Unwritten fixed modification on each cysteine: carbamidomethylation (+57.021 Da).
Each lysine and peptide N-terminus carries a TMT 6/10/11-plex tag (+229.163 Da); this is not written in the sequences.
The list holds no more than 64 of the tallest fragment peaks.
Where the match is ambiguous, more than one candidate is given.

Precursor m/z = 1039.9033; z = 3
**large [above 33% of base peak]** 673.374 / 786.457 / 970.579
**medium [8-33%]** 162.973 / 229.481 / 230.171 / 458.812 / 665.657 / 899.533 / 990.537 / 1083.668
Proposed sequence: SLQDIIAILGMDELSEEDKLTVAR (probable, 90%)
Modifications: only the fixed ones
Elemental formula: C130[13C]8H235N31[15N]2O45S
Precursor error: -5.3 ppm
Share of listed intensity explained: 76%
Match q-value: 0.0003
Source protein: ATP synthase subunit beta (atp5f1b, A8WGC6)
Location: 422-445
Species: Danio rerio
Neutral mass: 3116.688 Da
Residues whose order the peaks leave open: S1-D4, I6-A7, L9-D18, K19-R24
Peak assignments:
673.374 b4
970.579 b7
786.457 b5
230.171 intact tag
1083.668 b8
458.812 y6 2+

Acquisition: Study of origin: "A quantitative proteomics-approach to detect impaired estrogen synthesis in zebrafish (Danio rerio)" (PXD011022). In terms of species, the sample is from Danio rerio. Conditions of this sample: material: liver; time: 21 days exposure. Digestion protease: trypsin. Spectra from Q Exactive.